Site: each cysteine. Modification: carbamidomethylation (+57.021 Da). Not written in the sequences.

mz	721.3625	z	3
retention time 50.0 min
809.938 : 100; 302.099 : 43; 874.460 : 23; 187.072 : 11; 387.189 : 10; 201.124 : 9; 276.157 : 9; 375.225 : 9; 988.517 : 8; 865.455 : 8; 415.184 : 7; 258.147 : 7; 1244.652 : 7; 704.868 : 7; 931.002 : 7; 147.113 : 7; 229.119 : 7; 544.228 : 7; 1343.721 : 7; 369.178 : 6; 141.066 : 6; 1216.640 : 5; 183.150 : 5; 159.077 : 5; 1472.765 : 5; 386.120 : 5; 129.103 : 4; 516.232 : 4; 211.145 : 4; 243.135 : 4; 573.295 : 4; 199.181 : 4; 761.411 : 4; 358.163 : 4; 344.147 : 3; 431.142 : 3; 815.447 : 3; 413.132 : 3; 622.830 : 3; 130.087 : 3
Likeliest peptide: ADDLEPIMELGRGAYGVVEK
Match confidence: 90%
Monoisotopic mass: 2161.0725 Da | Intensity explained: 84% | Bonds covered: 9 of 19 | From protein: Dual specificity mitogen-activated protein kinase kinase 6 (MAP2K6, P52564) | Protein's organism: Homo sapiens | Precursor neutral mass: 2161.066 Da | Order taken from the database: A1-D2, M8-V17
Peak identities: y1-H2O = 129.103 | y1-NH3 = 130.087 | y1 = 147.113 | a2 = 159.077 | internal-PI-CO = 183.150 | b2 = 187.072 | internal-DL-CO = 201.124 | internal-PI = 211.145 | internal-DL = 229.119 | internal-LE = 243.135 | y2-H2O = 258.147 | y2 = 276.157 | b3 = 302.099 | internal-DDL = 344.147 | internal-DLE = 358.163 | y3 = 375.225 | a4 = 387.189 | b4 = 415.184 | a5 = 516.232 | b5 = 544.228 | y13^2 = 704.868 | y14^2 = 761.411 | y15^2 = 809.938 | y16-H2O^2 = 865.455 | y16^2 = 874.460 | y17^2 = 931.002 | y18^2 = 988.517

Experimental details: Species of origin: Homo sapiens. The protein sample was treated with trypsin for digestion. Fragmentation type: HCD.